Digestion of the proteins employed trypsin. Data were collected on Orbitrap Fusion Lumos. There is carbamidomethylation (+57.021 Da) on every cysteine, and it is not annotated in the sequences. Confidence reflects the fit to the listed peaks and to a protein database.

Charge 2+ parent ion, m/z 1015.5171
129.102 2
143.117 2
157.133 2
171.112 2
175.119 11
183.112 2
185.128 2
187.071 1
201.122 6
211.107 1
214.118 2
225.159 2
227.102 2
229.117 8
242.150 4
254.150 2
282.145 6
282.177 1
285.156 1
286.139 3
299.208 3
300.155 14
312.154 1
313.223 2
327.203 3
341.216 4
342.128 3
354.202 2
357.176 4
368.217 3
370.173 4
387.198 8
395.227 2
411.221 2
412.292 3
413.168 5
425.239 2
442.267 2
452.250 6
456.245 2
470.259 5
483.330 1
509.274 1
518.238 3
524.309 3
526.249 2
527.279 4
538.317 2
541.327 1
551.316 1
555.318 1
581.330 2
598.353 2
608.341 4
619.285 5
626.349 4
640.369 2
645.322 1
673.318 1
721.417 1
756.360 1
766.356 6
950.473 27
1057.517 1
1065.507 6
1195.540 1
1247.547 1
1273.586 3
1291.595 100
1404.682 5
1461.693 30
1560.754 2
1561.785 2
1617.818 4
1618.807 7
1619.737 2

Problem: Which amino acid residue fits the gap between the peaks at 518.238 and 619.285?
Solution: It works out to 101.047, which fits threonine (T) (residue mass 101.048).

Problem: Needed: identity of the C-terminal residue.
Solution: R = arginine.

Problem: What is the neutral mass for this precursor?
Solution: Multiplying (m/z − 1.00728) by 2 gives a neutral mass of 2029.020 Da.

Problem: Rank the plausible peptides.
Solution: EVALGVGIPEDAIFTMPDR - very strong, 99%

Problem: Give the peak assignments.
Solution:
m/z 175.119: y1
m/z 387.198: y3
m/z 518.238: y4
m/z 619.285: y5
m/z 766.356: y6
m/z 950.473: y8
m/z 1065.507: y9
m/z 1291.595: y11
m/z 1404.682: y12
m/z 1461.693: y13
m/z 1560.754: y14
m/z 229.117: b2
m/z 300.155: b3
m/z 470.259: b5
m/z 626.349: b7
m/z 370.173: y3-NH3
m/z 1273.586: y11-H2O
m/z 211.107: b2-H2O
m/z 282.145: b3-H2O
m/z 395.227: b4-H2O
m/z 452.250: b5-H2O
m/z 551.316: b6-H2O
m/z 608.341: b7-H2O
m/z 721.417: b8-H2O
m/z 201.122: a2
m/z 442.267: a5
m/z 598.353: a7
m/z 143.117: int VA-CO
m/z 157.133: int AL-CO
m/z 171.112: int VA
m/z 185.128: int AL
m/z 187.071: int DA
m/z 214.118: int GVG
m/z 227.102: int PE
m/z 242.150: int ALG
m/z 327.203: int LGVG
m/z 341.216: int VALG
m/z 342.128: int PED
m/z 413.168: int PEDA
m/z 526.249: int PEDAI
m/z 673.318: int PEDAIF

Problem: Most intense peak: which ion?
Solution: m/z 1291.595 is y11: the last 11 residues (PEDAIFTMPDR), charge 1+.

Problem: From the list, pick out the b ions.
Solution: b2, b3, b5 and b7.

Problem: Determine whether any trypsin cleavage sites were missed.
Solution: None were missed.